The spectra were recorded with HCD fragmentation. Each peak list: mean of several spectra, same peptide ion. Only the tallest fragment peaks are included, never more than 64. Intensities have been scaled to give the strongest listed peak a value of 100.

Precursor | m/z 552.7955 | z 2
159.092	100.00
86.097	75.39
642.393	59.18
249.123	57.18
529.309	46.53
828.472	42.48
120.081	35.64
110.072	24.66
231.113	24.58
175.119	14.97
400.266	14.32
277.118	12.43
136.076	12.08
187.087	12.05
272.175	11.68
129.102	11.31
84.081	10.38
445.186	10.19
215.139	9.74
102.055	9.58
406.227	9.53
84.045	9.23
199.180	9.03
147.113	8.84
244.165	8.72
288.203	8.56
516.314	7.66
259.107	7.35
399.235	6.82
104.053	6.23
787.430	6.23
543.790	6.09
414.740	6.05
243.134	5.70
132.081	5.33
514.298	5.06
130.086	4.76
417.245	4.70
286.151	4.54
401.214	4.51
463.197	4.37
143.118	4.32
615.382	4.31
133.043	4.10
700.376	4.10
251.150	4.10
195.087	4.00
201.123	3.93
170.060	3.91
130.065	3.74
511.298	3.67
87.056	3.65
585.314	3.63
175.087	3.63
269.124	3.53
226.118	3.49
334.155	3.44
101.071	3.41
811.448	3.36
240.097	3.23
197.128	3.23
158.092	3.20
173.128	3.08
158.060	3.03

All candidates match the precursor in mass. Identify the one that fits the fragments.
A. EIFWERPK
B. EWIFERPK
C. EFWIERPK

Chosen: C (EFWIERPK). Compare the matched b and y ions: 5 for A, 4 for B and 9 for C.

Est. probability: 0.99
Fragment matches:
* 84.045 = E-18 immonium
* 84.081 = K-17 immonium
* 86.097 = L/I immonium
* 102.055 = a1
* 120.081 = F immonium
* 129.102 = y1-18
* 130.086 = y1-17
* 147.113 = y1
* 159.092 = W immonium
* 215.139 = internal IE-28
* 243.134 = internal IE
* 244.165 = y2
* 249.123 = a2
* 259.107 = b2-18
* 277.118 = b2
* 286.151 = internal ER
* 334.155 = internal FW
* 399.235 = internal IER
* 400.266 = y3
* 406.227 = y6-17^2+
* 414.740 = y6^2+
* 445.186 = b3-18
* 463.197 = b3
* 511.298 = y4-18
* 529.309 = y4
* 543.790 = prec-18^2+
* 585.314 = internal WIER
* 642.393 = y5
* 811.448 = y6-17
* 828.472 = y6